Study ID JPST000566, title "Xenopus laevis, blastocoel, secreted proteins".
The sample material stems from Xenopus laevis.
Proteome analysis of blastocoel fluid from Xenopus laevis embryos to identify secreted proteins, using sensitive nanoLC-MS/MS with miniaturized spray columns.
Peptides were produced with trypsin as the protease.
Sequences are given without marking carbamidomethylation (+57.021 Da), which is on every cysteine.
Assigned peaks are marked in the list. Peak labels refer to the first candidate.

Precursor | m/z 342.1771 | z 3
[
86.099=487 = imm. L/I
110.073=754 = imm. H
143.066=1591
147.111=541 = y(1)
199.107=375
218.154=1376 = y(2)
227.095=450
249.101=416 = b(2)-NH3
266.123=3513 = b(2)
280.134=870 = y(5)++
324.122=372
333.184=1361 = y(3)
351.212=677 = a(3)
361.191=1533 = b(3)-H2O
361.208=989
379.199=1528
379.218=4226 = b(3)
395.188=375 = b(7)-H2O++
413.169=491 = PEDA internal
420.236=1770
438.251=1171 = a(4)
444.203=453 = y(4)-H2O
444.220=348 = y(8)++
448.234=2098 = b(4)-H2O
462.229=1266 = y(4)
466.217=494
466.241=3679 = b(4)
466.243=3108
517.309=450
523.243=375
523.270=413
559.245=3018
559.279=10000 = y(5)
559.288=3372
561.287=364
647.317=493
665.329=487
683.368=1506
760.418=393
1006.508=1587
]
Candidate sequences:
#1 HQLSPEDAK	secure, 99%
Monoisotopic mass: 1023.4985 Da; Mass error: +10.7 ppm; Cleavages seen: 8 of 8; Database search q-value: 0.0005; Stretches of unproven order: none